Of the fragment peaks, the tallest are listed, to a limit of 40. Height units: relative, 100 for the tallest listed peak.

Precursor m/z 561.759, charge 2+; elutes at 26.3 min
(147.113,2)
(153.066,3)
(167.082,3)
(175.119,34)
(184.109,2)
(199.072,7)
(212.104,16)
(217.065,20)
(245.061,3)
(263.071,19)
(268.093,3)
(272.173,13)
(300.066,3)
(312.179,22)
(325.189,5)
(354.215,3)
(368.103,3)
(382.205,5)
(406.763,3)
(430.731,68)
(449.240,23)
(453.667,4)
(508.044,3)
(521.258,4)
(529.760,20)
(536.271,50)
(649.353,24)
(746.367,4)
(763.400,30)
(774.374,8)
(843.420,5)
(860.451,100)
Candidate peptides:
1) M[+15.9949]DPNLSHHR (confidence 0.99)
Elemental formula: C45H71N17O15S
Theoretical neutral mass: 1121.5036 Da
Backbone bonds with an ion: 7 of 8
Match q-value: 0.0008
Precursor neutral mass: 1121.503 Da
Fragment matches: 175.119: y1, 184.109: internal-PN-28, 199.072: b2-64, 212.104: internal-PN, 245.061: b2-18, 263.071: b2, 312.179: y2, 325.189: internal-PNL, 382.205: y6^2+, 430.731: y7^2+, 449.240: y3, 529.760: prec-64^2+, 536.271: y4, 649.353: y5, 746.367: y6-17, 763.400: y6, 843.420: y7-17, 860.451: y7

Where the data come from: The material is from Arabidopsis thaliana. enzyme=trypsin.